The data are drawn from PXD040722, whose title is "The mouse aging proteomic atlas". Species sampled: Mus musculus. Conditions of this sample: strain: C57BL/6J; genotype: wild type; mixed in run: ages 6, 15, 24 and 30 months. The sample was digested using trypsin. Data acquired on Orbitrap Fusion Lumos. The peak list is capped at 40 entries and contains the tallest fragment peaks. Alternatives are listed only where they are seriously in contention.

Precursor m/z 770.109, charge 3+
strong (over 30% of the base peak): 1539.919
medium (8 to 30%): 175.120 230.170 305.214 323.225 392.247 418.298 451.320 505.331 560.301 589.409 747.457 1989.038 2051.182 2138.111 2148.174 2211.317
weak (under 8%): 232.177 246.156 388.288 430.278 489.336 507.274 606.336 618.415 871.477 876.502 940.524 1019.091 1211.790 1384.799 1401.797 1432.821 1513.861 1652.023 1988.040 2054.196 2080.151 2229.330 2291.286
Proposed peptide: (tmtpro)-SLLEEEK(tmtpro)NNNVALAR
How sure: 99%
Modified residues: a TMTpro tag on the N-terminus and a TMTpro tag on K7; Calculated monoisotopic mass: 2307.3044 Da; Cleavages seen: 9 of 14; Protein match: Envoplakin (Evpl, Q9D952); Protein positions: 1158-1172; Protein's organism: Mus musculus; Order not shown by the fragments: E6-K7, N8-V11, A12-L13
Interpreted peaks:
y1 175.120
y2 246.156
y4 430.278
y8 871.477
y10 1432.821
b1 392.247
b2 505.331
b3 618.415
b4 747.457
b5 876.502
intact tag 305.214